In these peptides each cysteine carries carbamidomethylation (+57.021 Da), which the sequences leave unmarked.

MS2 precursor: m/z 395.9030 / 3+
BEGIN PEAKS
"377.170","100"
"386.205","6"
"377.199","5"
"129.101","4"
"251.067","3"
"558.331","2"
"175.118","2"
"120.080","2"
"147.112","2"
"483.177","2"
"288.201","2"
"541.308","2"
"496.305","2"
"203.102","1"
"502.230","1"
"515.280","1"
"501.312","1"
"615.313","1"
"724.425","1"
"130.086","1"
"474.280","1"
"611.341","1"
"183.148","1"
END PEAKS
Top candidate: IKASDIGNVLR
Assignment confidence: 0.90
Other possibilities: none in contention
Molecular formula: C51H92N16O16
Calculated monoisotopic mass: 1184.6877 Da
Precursor error: -0.5 ppm
Backbone bonds with an ion: 5 of 10
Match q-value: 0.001
Species: Mycolicibacterium smegmatis
Assignments: {"y1 +R": 175.12, "y2 +L": 288.20, "y4 +NV": 501.31, "y5 +G": 558.33, "b5": 515.28, "y5-17": 541.31, "b6-17": 611.34}

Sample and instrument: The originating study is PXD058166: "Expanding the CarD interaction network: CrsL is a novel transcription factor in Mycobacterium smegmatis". The sample material stems from Mycolicibacterium smegmatis. The protein sample was treated with trypsin for digestion. For these measurements the instrument was Orbitrap Fusion Lumos and fragmentation was done by HCD.